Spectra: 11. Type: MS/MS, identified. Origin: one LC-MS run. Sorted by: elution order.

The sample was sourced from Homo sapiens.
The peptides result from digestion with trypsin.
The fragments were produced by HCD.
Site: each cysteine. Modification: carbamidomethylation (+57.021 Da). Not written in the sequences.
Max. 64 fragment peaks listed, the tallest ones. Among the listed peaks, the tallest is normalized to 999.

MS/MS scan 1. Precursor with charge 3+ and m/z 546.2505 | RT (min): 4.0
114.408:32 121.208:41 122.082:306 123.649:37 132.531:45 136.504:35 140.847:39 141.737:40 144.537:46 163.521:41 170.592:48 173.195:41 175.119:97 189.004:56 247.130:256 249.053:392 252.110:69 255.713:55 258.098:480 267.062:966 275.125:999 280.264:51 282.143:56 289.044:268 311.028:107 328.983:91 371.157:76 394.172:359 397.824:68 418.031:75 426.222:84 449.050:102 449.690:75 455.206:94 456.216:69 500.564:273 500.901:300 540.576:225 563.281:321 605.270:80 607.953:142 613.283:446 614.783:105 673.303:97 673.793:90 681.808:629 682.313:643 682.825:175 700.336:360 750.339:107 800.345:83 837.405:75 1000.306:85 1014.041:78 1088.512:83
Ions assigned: 175.119 is y1, 426.222 is y3, 563.281 is y4, 282.143 is y4^2, 700.336 is y5, 837.405 is y6, 1088.512 is y8, 613.283 is y9^2, 681.808 is y10^2, 750.339 is y11^2, 500.564 is y11^3, 275.125 is b2, 800.345 is b6, 673.303 is y10-NH3^2, 394.172 is b3-H2O, 247.130 is a2, 540.576 is precursor-NH3^3, 252.110 is int(HN), 500.901 is y11^3 13C, 682.313 is y10^2 13C
Hits:
1. HHHHNHHHHHNR, 99%
Molecular formula: C68H89N35O15
Source protein: Prickle planar cell polarity protein 3 (PRICKLE3, O43900)
Residues: 513-524

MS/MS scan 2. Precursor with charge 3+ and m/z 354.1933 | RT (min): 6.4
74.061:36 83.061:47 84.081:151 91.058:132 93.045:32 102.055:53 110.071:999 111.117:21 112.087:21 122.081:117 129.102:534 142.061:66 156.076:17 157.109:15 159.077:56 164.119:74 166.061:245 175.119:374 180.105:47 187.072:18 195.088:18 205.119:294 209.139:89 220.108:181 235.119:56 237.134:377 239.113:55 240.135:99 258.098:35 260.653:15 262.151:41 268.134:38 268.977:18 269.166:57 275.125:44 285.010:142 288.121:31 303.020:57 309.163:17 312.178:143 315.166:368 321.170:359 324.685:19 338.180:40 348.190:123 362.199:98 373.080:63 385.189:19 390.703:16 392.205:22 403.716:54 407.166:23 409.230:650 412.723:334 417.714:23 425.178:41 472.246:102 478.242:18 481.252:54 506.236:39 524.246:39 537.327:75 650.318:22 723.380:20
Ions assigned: 175.119 is y1, 312.178 is y2, 409.230 is y3, 205.119 is y3^2, 537.327 is y4, 269.166 is y4^2, 362.199 is y6^2, 412.723 is y7^2, 481.252 is y8^2, 321.170 is y8^3, 237.134 is b2, 338.180 is b3, 524.246 is b5, 157.109 is y1-H2O, 392.205 is y3-NH3, 260.653 is y4-NH3^2, 324.685 is y5-H2O^2, 403.716 is y7-H2O^2, 472.246 is y8-H2O^2, 506.236 is b5-H2O, 209.139 is a2, 348.190 is precursor-H2O^3, 159.077 is int(TG), 187.072 is int(GE), 235.119 is int(PH), 239.113 is int(HT), 288.121 is int(TGE), 315.166 is int(GEK), 425.178 is int(HTGE), 74.061 is imm(T), 84.081 is imm(K-NH3), 102.055 is imm(E), 110.071 is imm(H), 112.087 is imm(R-NH3)
Hits:
1. VHTGEKPHR, 99%
Molecular formula: C45H73N17O13

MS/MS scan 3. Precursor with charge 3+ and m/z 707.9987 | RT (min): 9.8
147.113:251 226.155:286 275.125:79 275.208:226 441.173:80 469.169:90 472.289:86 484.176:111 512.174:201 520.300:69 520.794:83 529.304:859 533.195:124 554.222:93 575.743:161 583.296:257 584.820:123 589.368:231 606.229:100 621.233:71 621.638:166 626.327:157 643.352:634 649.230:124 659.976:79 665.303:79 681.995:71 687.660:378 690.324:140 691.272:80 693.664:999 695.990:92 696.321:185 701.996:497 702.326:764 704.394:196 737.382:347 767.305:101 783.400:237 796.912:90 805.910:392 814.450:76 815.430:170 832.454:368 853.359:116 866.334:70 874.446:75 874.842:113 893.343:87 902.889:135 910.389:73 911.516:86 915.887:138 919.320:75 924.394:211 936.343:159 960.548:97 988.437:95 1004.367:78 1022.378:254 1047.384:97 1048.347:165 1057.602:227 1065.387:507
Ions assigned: 147.113 is y1, 275.208 is y2, 589.368 is y5, 704.394 is y6, 832.454 is y7, 960.548 is y8, 1057.602 is y9, 529.304 is y9^2, 737.382 is y13^2, 805.910 is y14^2, 874.446 is y15^2, 583.296 is y15^3, 621.638 is y16^3, 659.976 is y17^3, 512.174 is b4, 649.230 is b5, 936.343 is b8, 1065.387 is b9, 533.195 is b9^2, 767.305 is b13^2, 924.394 is b16^2, 988.437 is b17^2, 814.450 is y7-H2O, 815.430 is y7-NH3, 520.300 is y9-H2O^2, 520.794 is y9-NH3^2, 584.820 is y10-H2O^2, 796.912 is y14-H2O^2, 1047.384 is b9-H2O, 915.887 is b16-NH3^2, 484.176 is a4, 701.996 is precursor-H2O^3, 702.326 is precursor-NH3^3, 226.155 is int(PK), 275.125 is int(HH)
Hits:
1. (+43.01)-TDDHHGTEEPKQDTNVKK, 99%
Molecular formula: C86H136N28O35
Source protein: Zinc finger protein 281 (ZNF281, Q9Y2X9)
Residues: 203-220

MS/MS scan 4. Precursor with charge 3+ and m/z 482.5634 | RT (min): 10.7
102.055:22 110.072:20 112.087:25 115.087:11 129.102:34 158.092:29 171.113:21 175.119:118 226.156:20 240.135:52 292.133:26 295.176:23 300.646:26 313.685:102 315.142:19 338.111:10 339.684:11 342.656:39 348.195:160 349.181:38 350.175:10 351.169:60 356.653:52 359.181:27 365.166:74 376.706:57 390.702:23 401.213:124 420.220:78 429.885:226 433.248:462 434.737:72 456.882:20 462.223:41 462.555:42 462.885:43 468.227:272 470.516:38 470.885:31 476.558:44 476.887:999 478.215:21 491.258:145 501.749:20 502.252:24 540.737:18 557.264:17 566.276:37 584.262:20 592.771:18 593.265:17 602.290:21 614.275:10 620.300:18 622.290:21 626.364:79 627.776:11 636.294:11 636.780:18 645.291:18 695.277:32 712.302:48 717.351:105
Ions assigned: 175.119 is y1, 349.181 is y3, 420.220 is y4, 491.258 is y5, 620.300 is y6, 717.351 is y7, 359.181 is y7^2, 501.749 is y9^2, 566.276 is y10^2, 429.885 is y11^3, 315.142 is b2, 300.646 is b4^2, 365.166 is b5^2, 478.215 is b7^2, 592.771 is b10^2, 636.294 is b11^2, 158.092 is y1-NH3, 602.290 is y6-H2O, 350.175 is y7-H2O^2, 557.264 is y10-H2O^2, 292.133 is b4-NH3^2, 712.302 is b5-NH3, 356.653 is b5-NH3^2, 540.737 is b9-NH3^2, 584.262 is b10-NH3^2, 627.776 is b11-NH3^2, 476.558 is precursor-H2O^3, 476.887 is precursor-NH3^3, 102.055 is imm(E), 112.087 is imm(R-NH3), 502.252 is y9^2 13C
Hits:
1. (+43.01)-DREREPEAASSR, 99%
Molecular formula: C55H92N22O24
Source protein: Ubiquitin carboxyl-terminal hydrolase 39 (USP39, Q53GS9)
Residues: 33-44

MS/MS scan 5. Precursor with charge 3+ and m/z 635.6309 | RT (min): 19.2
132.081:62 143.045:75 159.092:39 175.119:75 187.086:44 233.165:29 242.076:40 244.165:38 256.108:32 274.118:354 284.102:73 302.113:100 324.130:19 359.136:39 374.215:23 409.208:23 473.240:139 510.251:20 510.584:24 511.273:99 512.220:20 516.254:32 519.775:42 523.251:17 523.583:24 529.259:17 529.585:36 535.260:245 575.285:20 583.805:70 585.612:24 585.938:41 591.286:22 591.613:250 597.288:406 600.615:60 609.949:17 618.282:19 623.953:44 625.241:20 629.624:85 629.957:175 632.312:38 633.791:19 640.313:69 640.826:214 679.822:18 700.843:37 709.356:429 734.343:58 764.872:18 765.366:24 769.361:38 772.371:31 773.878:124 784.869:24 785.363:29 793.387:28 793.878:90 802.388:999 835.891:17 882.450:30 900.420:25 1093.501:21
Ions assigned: 175.119 is y1, 374.215 is y3, 511.273 is y4, 640.313 is y5, 769.361 is y6, 882.450 is y7, 519.775 is y8^2, 583.805 is y9^2, 640.826 is y10^2, 709.356 is y11^2, 773.878 is y12^2, 516.254 is y12^3, 802.388 is y13^2, 535.260 is y13^3, 597.288 is y14^3, 302.113 is b2, 359.136 is b3, 625.241 is b5, 512.220 is b8^2, 632.312 is y10-NH3^2, 700.843 is y11-NH3^2, 764.872 is y12-H2O^2, 765.366 is y12-NH3^2, 793.387 is y13-H2O^2, 793.878 is y13-NH3^2, 284.102 is b2-H2O, 274.118 is a2, 629.624 is precursor-H2O^3, 629.957 is precursor-NH3^3, 324.130 is int(GEH), 159.092 is imm(W)
Hits:
1. DWGEHNQRLEEHQAR, 99%
Molecular formula: C79H117N29O27
Source protein: Scaffold attachment factor B2 (SAFB2, Q14151)
Residues: 846-860

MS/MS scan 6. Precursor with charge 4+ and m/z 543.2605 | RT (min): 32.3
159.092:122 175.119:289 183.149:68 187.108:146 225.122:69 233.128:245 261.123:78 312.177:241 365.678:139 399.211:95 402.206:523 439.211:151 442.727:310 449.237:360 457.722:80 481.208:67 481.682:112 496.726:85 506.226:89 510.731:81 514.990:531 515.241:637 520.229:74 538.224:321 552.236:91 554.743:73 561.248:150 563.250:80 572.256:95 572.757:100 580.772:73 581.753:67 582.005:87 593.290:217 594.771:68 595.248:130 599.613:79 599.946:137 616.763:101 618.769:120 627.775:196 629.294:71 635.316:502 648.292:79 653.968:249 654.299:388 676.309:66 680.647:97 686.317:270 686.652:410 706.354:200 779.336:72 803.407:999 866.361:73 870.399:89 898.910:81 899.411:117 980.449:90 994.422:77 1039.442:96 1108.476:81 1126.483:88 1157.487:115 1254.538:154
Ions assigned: 175.119 is y1, 312.177 is y2, 449.237 is y3, 225.122 is y3^2, 635.316 is y4, 706.354 is y5, 803.407 is y6, 402.206 is y6^2, 898.910 is y14^2, 599.613 is y14^3, 980.449 is y15^2, 653.968 is y15^3, 686.317 is y16^3, 514.990 is y16^4, 457.722 is y7-NH3^2, 183.149 is a2, 629.294 is int(PAWHH), 159.092 is imm(W), 515.241 is y16^4 13C, 599.946 is y14^3 13C, 654.299 is y15^3 13C, 686.652 is y16^3 13C, 899.411 is y14^2 13C
Hits:
1. IPYQDRESYSQPAWHHR, 99%
Molecular formula: C97H136N30O28
Source protein: Zinc finger protein 106 (ZNF106, Q9H2Y7)
Residues: 109-125

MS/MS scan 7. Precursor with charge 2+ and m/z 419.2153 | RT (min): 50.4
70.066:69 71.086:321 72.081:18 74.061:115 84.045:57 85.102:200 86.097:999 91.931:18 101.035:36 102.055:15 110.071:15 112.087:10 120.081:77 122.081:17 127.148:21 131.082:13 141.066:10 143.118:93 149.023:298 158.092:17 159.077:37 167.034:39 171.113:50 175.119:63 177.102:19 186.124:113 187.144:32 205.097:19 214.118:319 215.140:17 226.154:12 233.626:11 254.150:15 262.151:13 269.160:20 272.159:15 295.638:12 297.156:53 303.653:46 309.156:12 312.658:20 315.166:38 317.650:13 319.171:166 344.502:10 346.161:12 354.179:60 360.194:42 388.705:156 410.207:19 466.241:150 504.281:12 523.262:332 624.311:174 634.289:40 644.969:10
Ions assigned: 175.119 is y1, 262.151 is y2, 319.171 is y3, 466.241 is y4, 233.626 is y4^2, 523.262 is y5, 624.311 is y6, 312.658 is y6^2, 101.035 is b1, 214.118 is b2, 315.166 is b3, 158.092 is y1-NH3, 303.653 is y6-H2O^2, 360.194 is y7-H2O^2, 297.156 is b3-H2O, 354.179 is b4-H2O, 186.124 is a2, 410.207 is precursor-H2O^2, 131.082 is int(TG-CO), 141.066 is int(TG-H2O), 159.077 is int(TG), 177.102 is int(GF-CO), 187.144 is int(LT-CO), 205.097 is int(GF), 215.140 is int(LT), 254.150 is int(LTG-H2O), 272.159 is int(LTG), 74.061 is imm(T), 86.097 is imm(L/I), 112.087 is imm(R-NH3), 120.081 is imm(F)
Hits:
1. (+43.01)-GLTGFGSR, 99%
Molecular formula: C35H56N12O12
Source protein: Keratin, type II cuticular Hb5 (KRT85, P78386)
Residues: 47-54

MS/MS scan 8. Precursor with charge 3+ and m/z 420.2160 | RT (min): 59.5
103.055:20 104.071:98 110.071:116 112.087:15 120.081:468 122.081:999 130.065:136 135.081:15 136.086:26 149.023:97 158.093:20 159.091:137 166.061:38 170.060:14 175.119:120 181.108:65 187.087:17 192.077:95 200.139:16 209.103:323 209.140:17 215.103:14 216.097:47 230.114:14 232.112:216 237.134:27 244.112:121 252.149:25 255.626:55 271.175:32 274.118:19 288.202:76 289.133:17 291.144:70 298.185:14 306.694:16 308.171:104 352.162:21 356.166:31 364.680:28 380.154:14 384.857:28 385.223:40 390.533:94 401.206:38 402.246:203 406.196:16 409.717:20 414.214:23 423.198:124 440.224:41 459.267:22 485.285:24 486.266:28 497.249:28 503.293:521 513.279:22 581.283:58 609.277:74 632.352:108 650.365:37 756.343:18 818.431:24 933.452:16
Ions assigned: 175.119 is y1, 288.202 is y2, 402.246 is y3, 503.293 is y4, 252.149 is y4^2, 650.365 is y5, 209.103 is b2, 308.171 is b3, 423.198 is b4, 609.277 is b5, 756.343 is b6, 158.093 is y1-NH3, 271.175 is y2-NH3, 385.223 is y3-NH3, 485.285 is y4-H2O, 486.266 is y4-NH3, 632.352 is y5-H2O, 818.431 is y6-H2O, 409.717 is y6-H2O^2, 933.452 is y7-H2O, 181.108 is a2, 581.283 is a5, 414.214 is precursor-H2O^3, 209.140 is int(HV-CO), 215.103 is int(VD), 216.097 is int(TN), 237.134 is int(HV), 352.162 is int(HVD), 110.071 is imm(H), 112.087 is imm(R-NH3), 120.081 is imm(F), 159.091 is imm(W)
Hits:
1. AHVDWFTNIR, 99%
Molecular formula: C58H83N17O15
Source protein: Mitochondrial inner membrane protease ATP23 homolog (ATP23, Q9Y6H3)
Residues: 136-145

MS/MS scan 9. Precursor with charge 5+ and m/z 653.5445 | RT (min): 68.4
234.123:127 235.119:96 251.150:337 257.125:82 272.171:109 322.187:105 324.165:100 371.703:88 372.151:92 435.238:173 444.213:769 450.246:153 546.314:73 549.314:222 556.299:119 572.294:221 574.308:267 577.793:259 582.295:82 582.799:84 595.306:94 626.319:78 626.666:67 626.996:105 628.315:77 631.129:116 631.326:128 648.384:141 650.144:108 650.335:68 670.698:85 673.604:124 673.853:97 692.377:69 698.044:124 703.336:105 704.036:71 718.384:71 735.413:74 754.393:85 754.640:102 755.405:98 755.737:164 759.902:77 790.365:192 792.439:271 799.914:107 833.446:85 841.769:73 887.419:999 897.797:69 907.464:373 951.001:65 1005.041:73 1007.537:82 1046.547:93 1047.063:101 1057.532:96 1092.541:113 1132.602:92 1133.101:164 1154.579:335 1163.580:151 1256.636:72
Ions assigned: 272.171 is y2, 435.238 is y3, 572.294 is y4, 703.336 is y5, 235.119 is y5^3, 790.365 is y6, 887.419 is y7, 444.213 is y7^2, 1154.579 is y10, 577.793 is y10^2, 628.315 is y11^2, 833.446 is y15^2, 251.150 is b2, 574.308 is b5, 371.703 is b7^2, 1057.532 is b10, 626.319 is b12^2, 799.914 is b15^2, 1005.041 is b19^2, 704.036 is b20^3, 1132.602 is b22^2, 755.405 is b22^3, 556.299 is b5-H2O, 673.853 is b13-H2O^2, 1046.547 is b20-H2O^2, 546.314 is a5, 650.144 is precursor-NH3^5, 324.165 is int(HSV), 755.737 is b22^3 13C, 1133.101 is b22^2 13C
Hits:
1. LHSVHPASLDGHLPHPSLITPGLPSMHYPR, 99%
Molecular formula: C148H227N43O39S
Source protein: Autism susceptibility gene 2 protein (AUTS2, Q8WXX7)
Residues: 1167-1196

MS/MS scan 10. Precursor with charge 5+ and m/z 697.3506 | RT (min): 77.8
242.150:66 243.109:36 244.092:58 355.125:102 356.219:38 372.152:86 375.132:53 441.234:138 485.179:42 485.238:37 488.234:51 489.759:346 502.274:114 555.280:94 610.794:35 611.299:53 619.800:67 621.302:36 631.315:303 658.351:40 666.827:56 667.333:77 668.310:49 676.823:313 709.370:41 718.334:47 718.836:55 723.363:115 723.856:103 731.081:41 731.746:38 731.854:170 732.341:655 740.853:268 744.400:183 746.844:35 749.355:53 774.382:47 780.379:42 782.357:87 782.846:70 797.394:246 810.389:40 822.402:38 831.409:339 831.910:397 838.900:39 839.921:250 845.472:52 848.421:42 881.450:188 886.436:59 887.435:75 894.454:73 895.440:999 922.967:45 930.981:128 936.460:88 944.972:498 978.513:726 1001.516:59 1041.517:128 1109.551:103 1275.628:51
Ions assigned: 502.274 is y4, 631.315 is y5, 744.400 is y6, 881.450 is y7, 441.234 is y7^2, 978.513 is y8, 489.759 is y8^2, 1109.551 is y9, 555.280 is y9^2, 619.800 is y10^2, 676.823 is y11^2, 740.853 is y12^2, 797.394 is y13^2, 356.219 is b3, 894.454 is b7, 1041.517 is b8, 1275.628 is b10, 666.827 is b11^2, 831.409 is b14^2, 895.440 is b15^2, 944.972 is b16^2, 1001.516 is b17^2, 610.794 is y10-H2O^2, 668.310 is y11-NH3^2, 731.854 is y12-H2O^2, 732.341 is y12-NH3^2, 822.402 is b14-H2O^2, 886.436 is b15-H2O^2, 936.460 is b16-NH3^2, 242.150 is int(IQ), 243.109 is int(QN), 244.092 is int(DQ), 372.152 is int(QNE), 375.132 is int(NEM), 485.238 is int(IQNE), 621.302 is int(PHGITD), 611.299 is y10-H2O^2 13C, 667.333 is b11^2 13C, 831.910 is b14^2 13C
Hits:
1. IIELCHQFPHGITDQVIQNEMPHIEAQQR at M+1, 90%
Molecular formula: C151H237N45O46S2
Source protein: DNA-directed RNA polymerase III subunit RPC6 (POLR3F, Q9H1D9)
Residues: 22-50

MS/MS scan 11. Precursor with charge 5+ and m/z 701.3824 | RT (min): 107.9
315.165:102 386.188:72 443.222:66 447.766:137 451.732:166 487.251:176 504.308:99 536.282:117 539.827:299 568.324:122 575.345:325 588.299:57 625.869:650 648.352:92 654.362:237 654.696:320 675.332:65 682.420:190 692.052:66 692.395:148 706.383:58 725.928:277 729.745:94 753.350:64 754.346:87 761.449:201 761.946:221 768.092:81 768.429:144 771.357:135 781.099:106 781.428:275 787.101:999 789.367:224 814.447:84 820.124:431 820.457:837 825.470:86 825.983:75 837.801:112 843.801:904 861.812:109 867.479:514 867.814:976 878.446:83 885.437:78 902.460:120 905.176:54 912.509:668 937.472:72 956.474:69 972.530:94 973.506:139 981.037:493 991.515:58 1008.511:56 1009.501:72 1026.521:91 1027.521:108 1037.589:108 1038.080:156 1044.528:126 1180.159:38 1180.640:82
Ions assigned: 568.324 is y6, 447.766 is y9^2, 504.308 is y10^2, 539.827 is y11^2, 575.345 is y12^2, 625.869 is y13^2, 682.420 is y14^2, 725.928 is y15^2, 761.449 is y16^2, 825.470 is y17^2, 912.509 is y19^2, 981.037 is y20^2, 654.362 is y20^3, 1037.589 is y21^2, 692.052 is y21^3, 729.745 is y22^3, 768.092 is y23^3, 1180.159 is y24^2, 787.101 is y24^3, 820.124 is y25^3, 843.801 is y26^3, 867.479 is y27^3, 905.176 is y28^3, 315.165 is b3, 588.299 is b6, 675.332 is b7, 789.367 is b8, 902.460 is b9, 973.506 is b10, 1044.528 is b11, 1026.521 is b21^2, 972.530 is y20-NH3^2, 771.357 is b8-H2O, 885.437 is b9-NH3, 956.474 is b10-NH3, 654.696 is y20^3 13C, 761.946 is y16^2 13C, 768.429 is y23^3 13C, 820.457 is y25^3 13C, 867.814 is y27^3 13C
Hits:
1. LNSSSVSNLAAVGDLLHSSQASLTAALGLRPAPAGR at M+1, 90%
Molecular formula: C149H253N47O50
Source protein: Ras/Rap GTPase-activating protein SynGAP (SYNGAP1, Q96PV0)
Residues: 855-890